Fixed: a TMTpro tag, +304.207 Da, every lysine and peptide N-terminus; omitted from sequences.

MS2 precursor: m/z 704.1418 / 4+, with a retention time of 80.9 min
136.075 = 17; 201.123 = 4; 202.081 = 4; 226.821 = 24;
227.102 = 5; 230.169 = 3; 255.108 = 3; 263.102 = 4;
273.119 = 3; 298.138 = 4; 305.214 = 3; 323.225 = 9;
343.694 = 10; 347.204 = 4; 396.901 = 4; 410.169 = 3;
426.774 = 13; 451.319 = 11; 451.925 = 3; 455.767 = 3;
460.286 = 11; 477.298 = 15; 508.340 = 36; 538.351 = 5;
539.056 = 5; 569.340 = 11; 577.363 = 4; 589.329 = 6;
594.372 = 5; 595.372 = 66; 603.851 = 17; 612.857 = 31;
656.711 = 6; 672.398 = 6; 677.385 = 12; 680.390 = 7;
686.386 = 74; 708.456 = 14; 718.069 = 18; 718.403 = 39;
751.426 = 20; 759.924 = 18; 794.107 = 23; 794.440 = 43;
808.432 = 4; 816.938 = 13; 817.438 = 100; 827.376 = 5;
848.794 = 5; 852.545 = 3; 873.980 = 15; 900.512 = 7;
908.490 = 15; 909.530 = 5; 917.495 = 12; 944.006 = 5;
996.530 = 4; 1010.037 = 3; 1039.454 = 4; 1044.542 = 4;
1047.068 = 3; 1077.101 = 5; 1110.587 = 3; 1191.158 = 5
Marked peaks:
* 451.319 = y1 +K
* 508.340 = y2 +G
* 595.372 = y3 +S
* 708.456 = y4 +L
* 909.530 = y6 +NS
* 852.545 = b2 +KD
* 426.774 = b2++
* 477.298 = b3++ +T
* 569.340 = b5++ +PS
* 612.857 = b6++ +S
* 686.386 = b7++ +F
* 759.924 = b8++ +F
* 817.438 = b9++ +D
* 873.980 = b10++ +L
* 917.495 = b11++ +S
* 1010.037 = b13++ +AN
* 577.363 = y3-H2O
* 603.851 = b6-H2O++
* 677.385 = b7-H2O++
* 808.432 = b9-H2O++
* 908.490 = b11-H2O++
* 944.006 = b12-H2O++
* 1044.542 = b14-H2O++
* 201.123 = int LS
* 202.081 = int NS
* 255.108 = int SAN-H2O
* 263.102 = int FD
* 273.119 = int SAN
* 410.169 = int FFD
* 305.214 = whole tag
Peptide: KDTPSSFFDLSANSLSGK
Posterior probability: 0.99
Modifications: only the fixed ones; Monoisotopic mass: 2812.5429 Da; Precursor error: -1.7 ppm; Cleavages seen: 15 of 17; Protein's organism: Bdellovibrio bacteriovorus; Order taken from the database: K1-D2, P4-S5

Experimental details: Cleavage enzyme: trypsin. Mass spectrometer: Orbitrap Fusion Lumos.